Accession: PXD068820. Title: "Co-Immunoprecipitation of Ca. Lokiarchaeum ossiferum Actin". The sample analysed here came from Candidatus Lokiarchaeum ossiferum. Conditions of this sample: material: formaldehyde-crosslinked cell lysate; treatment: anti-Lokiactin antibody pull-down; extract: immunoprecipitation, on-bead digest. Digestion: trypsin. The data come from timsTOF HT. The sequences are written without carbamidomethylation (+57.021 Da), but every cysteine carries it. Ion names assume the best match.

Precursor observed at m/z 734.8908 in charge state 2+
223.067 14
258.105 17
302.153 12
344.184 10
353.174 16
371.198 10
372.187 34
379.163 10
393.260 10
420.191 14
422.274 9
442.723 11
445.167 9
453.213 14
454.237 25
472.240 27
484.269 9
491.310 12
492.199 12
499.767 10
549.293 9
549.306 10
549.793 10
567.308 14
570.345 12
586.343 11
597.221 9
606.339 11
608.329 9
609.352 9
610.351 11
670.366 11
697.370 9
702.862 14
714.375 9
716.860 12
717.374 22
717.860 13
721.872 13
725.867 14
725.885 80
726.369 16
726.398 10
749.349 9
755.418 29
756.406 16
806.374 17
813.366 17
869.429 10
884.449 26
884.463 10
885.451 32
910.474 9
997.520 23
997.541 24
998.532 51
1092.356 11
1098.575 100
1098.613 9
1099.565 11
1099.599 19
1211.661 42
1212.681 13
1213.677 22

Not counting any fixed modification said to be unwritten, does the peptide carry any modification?
Modifications to report: none.

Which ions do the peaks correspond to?
| m/z | ion |
|---|---|
| 422.274 | y3 |
| 608.329 | y5 |
| 755.418 | y6 |
| 884.449 | y7 |
| 442.723 | y7++ |
| 997.541 | y8 |
| 1098.575 | y9 |
| 549.793 | y9++ |
| 1211.661 | y10 |
| 606.339 | y10++ |
| 670.366 | y11++ |
| 258.105 | b2 |
| 371.198 | b3 |
| 472.240 | b4 |
| 714.375 | b6 |
| 454.237 | b4-H2O |
| 567.308 | b5-H2O |
| 725.885 | prec-H2O++ |
| 726.369 | prec-NH3++ |

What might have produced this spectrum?
EQITLEFADFKK 0.99

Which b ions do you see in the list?
b2, b3, b4 and b6.

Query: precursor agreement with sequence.
The error is +4.2 ppm relative to the theoretical m/z of 734.8877.

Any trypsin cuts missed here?
1 left uncut: after K11.

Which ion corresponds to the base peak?
Peak at m/z 1098.575, assigned y9: the last 9 residues (TLEFADFKK), charge 1+.